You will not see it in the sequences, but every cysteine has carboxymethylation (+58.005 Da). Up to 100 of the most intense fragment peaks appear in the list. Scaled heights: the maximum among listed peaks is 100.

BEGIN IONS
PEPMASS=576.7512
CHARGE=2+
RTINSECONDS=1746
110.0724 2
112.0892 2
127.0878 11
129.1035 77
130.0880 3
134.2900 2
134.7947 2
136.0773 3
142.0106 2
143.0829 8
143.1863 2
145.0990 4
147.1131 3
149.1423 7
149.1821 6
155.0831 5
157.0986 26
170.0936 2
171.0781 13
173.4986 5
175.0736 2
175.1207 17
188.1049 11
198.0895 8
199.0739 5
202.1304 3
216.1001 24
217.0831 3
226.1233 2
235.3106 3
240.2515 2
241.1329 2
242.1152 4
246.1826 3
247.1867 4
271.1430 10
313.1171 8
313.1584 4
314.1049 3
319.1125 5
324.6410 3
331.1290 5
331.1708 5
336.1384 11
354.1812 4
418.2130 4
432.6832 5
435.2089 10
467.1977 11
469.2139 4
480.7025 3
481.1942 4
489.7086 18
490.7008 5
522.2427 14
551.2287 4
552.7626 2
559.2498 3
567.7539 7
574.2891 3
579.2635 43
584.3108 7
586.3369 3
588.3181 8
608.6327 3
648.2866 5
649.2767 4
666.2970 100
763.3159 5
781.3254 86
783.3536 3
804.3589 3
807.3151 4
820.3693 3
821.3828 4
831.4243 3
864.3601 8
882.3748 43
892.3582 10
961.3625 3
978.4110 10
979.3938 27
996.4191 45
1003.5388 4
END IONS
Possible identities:
* GVNTDSGSVCR (confidence 99%)
Mods: only the fixed ones
Monoisotopic mass: 1151.4877 Da
Precursor mass error: +0.1 ppm
Share of listed intensity explained: 75%
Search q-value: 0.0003
Measured neutral mass: 1151.488 Da
What each peak is:
112.0892 → imm. R-NH3
129.1035 → a2+
157.0986 → b2+
175.1207 → y1+
188.1049 → internal NT-CO
198.0895 → internal NT-H2O
199.0739 → internal TD-H2O
216.1001 → internal NT
217.0831 → internal TD
271.1430 → b3+
313.1171 → internal NTD-H2O
319.1125 → y2-NH3+
331.1290 → internal NTD
336.1384 → y2+
354.1812 → b4-H2O+
432.6832 → y8-H2O++
435.2089 → y3+
469.2139 → b5-H2O+
489.7086 → y9-H2O++
522.2427 → y4+
567.7539 → parent-H2O++
579.2635 → y5+
648.2866 → y6-H2O+
649.2767 → y6-NH3+
666.2970 → y6+
763.3159 → y7-H2O+
781.3254 → y7+
864.3601 → y8-H2O+
882.3748 → y8+
961.3625 → b10-NH3+
978.4110 → y9-H2O+
979.3938 → y9-NH3+
996.4191 → y9+

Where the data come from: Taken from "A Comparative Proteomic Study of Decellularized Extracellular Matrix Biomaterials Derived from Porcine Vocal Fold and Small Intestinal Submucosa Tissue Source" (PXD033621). The sample was prepared from Sus scrofa. Conditions of this sample: material: small intestinal submucosa; treatment: decellularized (commercial). Peptides were generated by digestion with trypsin. Data were collected on Orbitrap Fusion.